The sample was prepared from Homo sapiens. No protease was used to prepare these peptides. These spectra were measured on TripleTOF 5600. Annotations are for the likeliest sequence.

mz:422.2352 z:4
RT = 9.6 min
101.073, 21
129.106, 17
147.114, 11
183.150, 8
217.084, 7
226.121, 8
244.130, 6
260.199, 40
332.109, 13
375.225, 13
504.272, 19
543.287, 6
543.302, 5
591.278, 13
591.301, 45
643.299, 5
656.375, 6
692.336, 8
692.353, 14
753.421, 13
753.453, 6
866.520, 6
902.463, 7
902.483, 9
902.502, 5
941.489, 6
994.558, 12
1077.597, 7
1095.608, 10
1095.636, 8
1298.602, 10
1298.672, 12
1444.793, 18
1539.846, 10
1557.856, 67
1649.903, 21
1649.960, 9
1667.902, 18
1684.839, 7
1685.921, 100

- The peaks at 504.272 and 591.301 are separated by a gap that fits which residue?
  Delta = 87.029; match: serine (S) (residue mass 87.032).

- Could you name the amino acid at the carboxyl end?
  Lysine (K).

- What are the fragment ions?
  147.114 is y1, 217.084 is int SE, 244.130 is int DK, 260.199 is y2, 332.109 is int SED, 375.225 is y3, 504.272 is y4, 591.301 is y5, 643.299 is int PITSED, 656.375 is y12-18^2, 692.353 is y6, 902.483 is y8, 994.558 is b10, 1077.597 is b11-18, 1095.608 is b11, 1444.793 is y13, 1539.846 is y14-18, 1557.856 is y14, 1685.921 is parent

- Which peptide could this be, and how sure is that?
  GAIDKNGKPITSEDIK
Chance of being right: 0.99